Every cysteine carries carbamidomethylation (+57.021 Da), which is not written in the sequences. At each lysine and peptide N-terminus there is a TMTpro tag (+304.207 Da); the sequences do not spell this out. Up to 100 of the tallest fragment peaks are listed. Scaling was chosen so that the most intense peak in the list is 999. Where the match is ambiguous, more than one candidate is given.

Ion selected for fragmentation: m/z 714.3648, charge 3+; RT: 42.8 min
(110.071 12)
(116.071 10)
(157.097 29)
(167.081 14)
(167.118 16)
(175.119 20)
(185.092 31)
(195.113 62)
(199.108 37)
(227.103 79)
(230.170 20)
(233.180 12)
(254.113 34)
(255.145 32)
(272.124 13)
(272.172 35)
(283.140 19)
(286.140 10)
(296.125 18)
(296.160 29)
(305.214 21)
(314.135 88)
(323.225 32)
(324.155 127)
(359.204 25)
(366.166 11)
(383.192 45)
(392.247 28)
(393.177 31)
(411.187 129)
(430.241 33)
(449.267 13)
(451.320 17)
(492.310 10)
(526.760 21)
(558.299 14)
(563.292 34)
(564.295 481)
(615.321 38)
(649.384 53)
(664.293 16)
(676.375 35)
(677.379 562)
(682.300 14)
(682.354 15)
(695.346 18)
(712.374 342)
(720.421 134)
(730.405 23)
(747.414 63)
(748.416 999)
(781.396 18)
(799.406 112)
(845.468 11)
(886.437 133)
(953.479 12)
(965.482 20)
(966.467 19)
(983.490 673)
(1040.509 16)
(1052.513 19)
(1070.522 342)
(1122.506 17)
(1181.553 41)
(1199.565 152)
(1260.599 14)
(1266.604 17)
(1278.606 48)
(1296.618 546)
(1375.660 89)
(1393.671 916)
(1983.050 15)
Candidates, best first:
#1 SGDLAPPESPSSPGQASPR - 99%
Modified residues: only the fixed ones; Matched intensity: 93%; Bonds covered: 18 of 18; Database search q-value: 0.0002; Source protein: Spermatogenesis associated 2-like (Spata2L, A0ABK0M6R4); Residues: 318-336; Precursor neutral mass: 2140.073 Da; Order not shown by the fragments: none
Fragment ions: y1 +R (175.119), y2 +P (272.172), y3 +S (359.204), y4 +A (430.241), y5 +Q (558.299), y6 +G (615.321), y7 +P (712.374), y8 +S (799.406), y9 +S (886.437), y10 +P (983.490), y11 +S (1070.522), y12 +E (1199.565), y13 +P (1296.618), y14 +P (1393.671), b1 +S (392.247), b2 +G (449.267), b3 +D (564.295), b4 +L (677.379), b5 +A (748.416), b6 +P (845.468), y2-NH3 (255.145), y7-NH3 (695.346), y8-H2O (781.396), y10-H2O (965.482), y10-NH3 (966.467), y11-H2O (1052.513), y11-H2O 2+ (526.760), y12-H2O (1181.553), y13-H2O (1278.606), y14-H2O (1375.660), b5-H2O (730.405), a4 (649.384), a5 (720.421), int SP-CO (157.097), int SP-H2O (167.081), int PP-CO (167.118), int SP (185.092), int PP (195.113), int PE-CO (199.108), int PE (227.103), int SPS-H2O (254.113), int SPS (272.124), int PGQ (283.140), int GDL (286.140), int PES-H2O (296.125), int PES (314.135), int PPE (324.155), int PPES (411.187), whole tag (305.214)

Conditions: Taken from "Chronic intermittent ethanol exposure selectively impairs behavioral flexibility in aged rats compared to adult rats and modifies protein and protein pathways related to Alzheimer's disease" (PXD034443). Sample origin: Rattus norvegicus. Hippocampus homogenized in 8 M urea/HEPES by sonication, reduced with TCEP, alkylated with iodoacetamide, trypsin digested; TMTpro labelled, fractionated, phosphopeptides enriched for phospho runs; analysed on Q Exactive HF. Conditions of this sample: material: hippocampus; time: aged (70 weeks old at start); tmt mix: ethanol gavage and water gavage rats; fraction: 12. Proteins were digested with trypsin. Tandem mass spectra were obtained on Q Exactive HF.